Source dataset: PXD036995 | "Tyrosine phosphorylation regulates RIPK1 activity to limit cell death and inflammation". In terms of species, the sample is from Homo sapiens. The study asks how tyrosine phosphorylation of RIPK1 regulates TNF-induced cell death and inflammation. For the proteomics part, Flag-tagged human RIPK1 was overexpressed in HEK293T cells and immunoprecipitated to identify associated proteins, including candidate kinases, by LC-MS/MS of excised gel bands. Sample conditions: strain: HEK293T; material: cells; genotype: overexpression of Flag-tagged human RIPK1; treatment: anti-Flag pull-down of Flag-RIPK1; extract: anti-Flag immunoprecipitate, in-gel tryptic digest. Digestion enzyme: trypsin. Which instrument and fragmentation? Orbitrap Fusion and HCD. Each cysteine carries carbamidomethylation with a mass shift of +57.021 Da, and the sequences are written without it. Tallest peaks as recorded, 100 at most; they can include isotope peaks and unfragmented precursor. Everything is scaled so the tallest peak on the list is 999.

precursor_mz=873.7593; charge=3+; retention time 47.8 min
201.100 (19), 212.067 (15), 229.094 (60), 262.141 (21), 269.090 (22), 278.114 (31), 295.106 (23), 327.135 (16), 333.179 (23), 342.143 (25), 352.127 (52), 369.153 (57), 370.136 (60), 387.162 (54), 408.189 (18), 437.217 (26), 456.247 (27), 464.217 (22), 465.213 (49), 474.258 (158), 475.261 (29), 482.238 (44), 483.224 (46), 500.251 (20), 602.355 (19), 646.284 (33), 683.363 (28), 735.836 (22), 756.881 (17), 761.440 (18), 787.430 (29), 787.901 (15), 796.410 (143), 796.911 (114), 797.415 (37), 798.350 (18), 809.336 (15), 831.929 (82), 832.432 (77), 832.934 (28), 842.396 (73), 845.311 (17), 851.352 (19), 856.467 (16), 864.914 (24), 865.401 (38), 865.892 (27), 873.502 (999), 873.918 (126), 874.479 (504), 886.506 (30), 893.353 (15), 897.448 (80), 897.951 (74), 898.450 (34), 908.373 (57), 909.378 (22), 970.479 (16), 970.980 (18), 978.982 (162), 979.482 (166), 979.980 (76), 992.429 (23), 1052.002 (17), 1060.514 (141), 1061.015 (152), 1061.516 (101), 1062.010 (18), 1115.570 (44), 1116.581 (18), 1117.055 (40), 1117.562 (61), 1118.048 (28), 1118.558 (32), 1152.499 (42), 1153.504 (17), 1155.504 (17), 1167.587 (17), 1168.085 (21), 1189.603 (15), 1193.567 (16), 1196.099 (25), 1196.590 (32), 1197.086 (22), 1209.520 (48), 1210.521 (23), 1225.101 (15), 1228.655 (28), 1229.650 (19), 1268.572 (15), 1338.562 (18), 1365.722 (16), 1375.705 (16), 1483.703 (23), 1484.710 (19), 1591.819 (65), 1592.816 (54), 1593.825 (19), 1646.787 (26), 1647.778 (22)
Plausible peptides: no peptide assigned